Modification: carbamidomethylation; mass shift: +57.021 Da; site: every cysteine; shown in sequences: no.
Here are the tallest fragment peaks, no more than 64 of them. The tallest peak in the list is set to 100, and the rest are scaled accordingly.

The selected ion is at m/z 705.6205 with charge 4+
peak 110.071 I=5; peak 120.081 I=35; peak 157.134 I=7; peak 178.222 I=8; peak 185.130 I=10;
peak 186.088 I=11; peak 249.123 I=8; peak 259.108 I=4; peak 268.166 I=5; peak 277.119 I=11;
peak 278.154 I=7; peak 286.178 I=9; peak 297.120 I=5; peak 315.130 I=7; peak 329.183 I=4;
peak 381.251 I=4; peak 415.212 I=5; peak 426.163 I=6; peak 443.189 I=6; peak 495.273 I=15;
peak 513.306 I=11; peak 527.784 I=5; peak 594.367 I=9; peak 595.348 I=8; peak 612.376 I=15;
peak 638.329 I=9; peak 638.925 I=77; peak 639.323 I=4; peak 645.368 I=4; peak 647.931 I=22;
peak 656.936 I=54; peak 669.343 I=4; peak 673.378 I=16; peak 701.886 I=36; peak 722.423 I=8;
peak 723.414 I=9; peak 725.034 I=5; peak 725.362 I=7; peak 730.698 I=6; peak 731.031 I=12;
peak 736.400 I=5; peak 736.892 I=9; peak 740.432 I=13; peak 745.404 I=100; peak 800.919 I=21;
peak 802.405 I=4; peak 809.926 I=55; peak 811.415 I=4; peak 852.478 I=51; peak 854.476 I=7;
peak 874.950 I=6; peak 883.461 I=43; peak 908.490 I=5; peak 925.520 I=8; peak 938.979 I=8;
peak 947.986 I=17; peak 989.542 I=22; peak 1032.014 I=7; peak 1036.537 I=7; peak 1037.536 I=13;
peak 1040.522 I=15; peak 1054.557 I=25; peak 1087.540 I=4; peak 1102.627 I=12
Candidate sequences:
1) LATLNVQGQEFESGGSVIHPLNLHMK: confident
Calculated mass: 2818.4436 Da
Matched intensity: 75%
Backbone bonds with an ion: 16 of 25
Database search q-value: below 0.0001
Precursor neutral mass: 2818.453 Da
Residues the ladder does not order: L1-A2, L4-N5, G8-Q9, G15-V17, P20-L23, M25-K26
Assignments:
| m/z | ion |
|---|---|
| 110.07 | immonium H |
| 120.08 | immonium F |
| 157.13 | a2 |
| 185.13 | b2 |
| 186.09 | internal QG |
| 249.12 | internal EF-CO |
| 259.11 | internal EF-H2O |
| 268.17 | b3-H2O |
| 277.12 | internal EF |
| 278.15 | y2 |
| 286.18 | b3 |
| 297.12 | internal GQE-H2O |
| 315.13 | internal GQE |
| 329.18 | internal TLN |
| 381.25 | b4-H2O |
| 415.21 | y3 |
| 443.19 | internal QGQE |
| 495.27 | y8++ |
| 513.31 | b5 |
| 594.37 | b6-H2O |
| 595.35 | b6-NH3 |
| 612.38 | b6 |
| 673.38 | y12++ |
| 701.89 | y13++ |
| 722.42 | b7-H2O |
| 723.41 | b7-NH3 |
| 736.40 | y14-H2O++ |
| 736.89 | y14-NH3++ |
| 740.43 | b7 |
| 745.40 | y14++ |
| 800.92 | y15-H2O++ |
| 809.93 | y15++ |
| 852.48 | y7 |
| 874.95 | y16-NH3++ |
| 883.46 | y16++ |
| 908.49 | b9-NH3 |
| 925.52 | b9 |
| 938.98 | y17-H2O++ |
| 947.99 | y17++ |
| 989.54 | y8 |
| 1032.01 | y19-NH3++ |
| 1036.54 | b10-H2O |
| 1037.54 | b10-NH3 |
| 1040.52 | y19++ |
| 1054.56 | b10 |
| 1102.63 | y9 |

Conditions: The enzyme used for digestion was trypsin. Fragmentation by HCD; spectra measured on Orbitrap Fusion Lumos.